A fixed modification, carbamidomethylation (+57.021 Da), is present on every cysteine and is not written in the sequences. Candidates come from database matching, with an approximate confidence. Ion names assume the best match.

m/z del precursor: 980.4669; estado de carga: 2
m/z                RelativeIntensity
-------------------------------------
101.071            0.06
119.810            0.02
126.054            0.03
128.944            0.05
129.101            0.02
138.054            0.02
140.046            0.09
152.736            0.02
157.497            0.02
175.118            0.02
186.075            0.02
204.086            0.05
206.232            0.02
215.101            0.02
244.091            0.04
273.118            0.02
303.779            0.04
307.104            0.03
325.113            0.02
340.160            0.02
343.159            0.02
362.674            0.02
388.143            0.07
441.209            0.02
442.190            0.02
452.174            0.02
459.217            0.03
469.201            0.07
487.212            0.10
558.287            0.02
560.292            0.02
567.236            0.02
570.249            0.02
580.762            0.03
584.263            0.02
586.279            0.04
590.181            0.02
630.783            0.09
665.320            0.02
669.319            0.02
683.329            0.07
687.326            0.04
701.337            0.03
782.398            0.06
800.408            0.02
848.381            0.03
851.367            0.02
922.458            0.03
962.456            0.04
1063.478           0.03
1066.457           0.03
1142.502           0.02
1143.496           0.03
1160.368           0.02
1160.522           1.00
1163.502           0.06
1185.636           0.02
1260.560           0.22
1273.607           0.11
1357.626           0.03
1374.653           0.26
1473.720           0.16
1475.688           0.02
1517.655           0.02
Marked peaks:
175.118: y1 +R
848.381: y8
1063.478: y10 +SQ
1160.522: y11 +P
580.762: y11^2
1273.607: y12 +L
1374.653: y13 +T
1473.720: y14 +V
273.118: b3 +GSQ
388.143: b4 +D
487.212: b5 +V
586.279: b6 +V
687.326: b7 +T
800.408: b8 +L
1142.502: y11-18
1143.496: y11-17
1357.626: y13-17
469.201: b5-18
669.319: b7-18
782.398: b8-18
459.217: a5
558.287: a6
215.101: int DV
244.091: int QD
343.159: int QDV
101.071: immonium Q
Call: GSQDVVTLPSQSSAANNER (confident, 99%)
Modified residues: none
Precursor error: -5.2 ppm
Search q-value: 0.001
Protein match: Pericentriolar material 1 protein-like isoform X1 (LOC116292407, A0A6P8HI87)

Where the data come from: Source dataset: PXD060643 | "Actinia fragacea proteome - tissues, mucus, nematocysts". The analysed material came from Actinia fragacea. Conditions of this sample: extract: SDT buffer protein extract, trypsin digest. Protein digestion was performed with trypsin. Instrument and fragmentation method: Q Exactive HF, HCD.